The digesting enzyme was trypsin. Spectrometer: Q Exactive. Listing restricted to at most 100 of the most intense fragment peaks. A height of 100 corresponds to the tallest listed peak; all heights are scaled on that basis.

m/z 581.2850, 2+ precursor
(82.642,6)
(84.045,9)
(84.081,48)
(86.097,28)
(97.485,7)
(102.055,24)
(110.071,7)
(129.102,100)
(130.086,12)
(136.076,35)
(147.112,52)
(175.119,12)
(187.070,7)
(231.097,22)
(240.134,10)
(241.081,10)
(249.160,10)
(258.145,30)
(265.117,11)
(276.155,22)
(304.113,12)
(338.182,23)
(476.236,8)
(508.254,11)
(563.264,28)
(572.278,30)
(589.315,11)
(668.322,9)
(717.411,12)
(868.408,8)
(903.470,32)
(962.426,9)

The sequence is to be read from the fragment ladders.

With a charge of 2+, the precursor at m/z 581.2850 amounts to 1160.555 Da as a neutral molecule.

Reading the y ions from the C-terminus, with water plus a proton (19.018) as the start:
y1 147.112: +128.094 = K
y2 276.155: +129.043 = E
y4 476.236: +200.081 = possibly A + E (order not shown)
y5 589.315: +113.079 = L/I
y6 717.411: +128.096 = K
y8 903.470: +186.059 = possibly A + D, or E + G (order not shown)
How far from the last y ion to MH+? 258.09 = a mass that would fit E + E

Sequence with mass gaps: {258.09}{186.059}KL{200.081}EK. Each L may be isoleucine.

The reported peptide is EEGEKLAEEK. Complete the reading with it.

258.09 Da is EE, whose residues add up to 258.085.
186.059 Da is GE, whose residues add up to 186.064.
200.081 Da is AE, whose residues add up to 200.080.
Whole peptide: calculated 1160.556 Da, measured 1160.555.

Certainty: very strong, 99%
Labelled peaks: 147.112 (y(1)), 276.155 (y(2)), 476.236 (y(4)), 589.315 (y(5)), 717.411 (y(6)), 903.470 (y(8)), 129.102 (y(1)-18), 130.086 (y(1)-17), 258.145 (y(2)-18), 508.254 (y(9)-17^2), 241.081 (b(2)-18), 668.322 (b(6)-18), 868.408 (b(8)-18), 102.055 (a(1)), 231.097 (a(2)), 572.278 (parent-18^2), 187.070 (internal EG), 84.045 (Imm-E-18), 84.081 (Imm-K-17), 86.097 (Imm-L/I)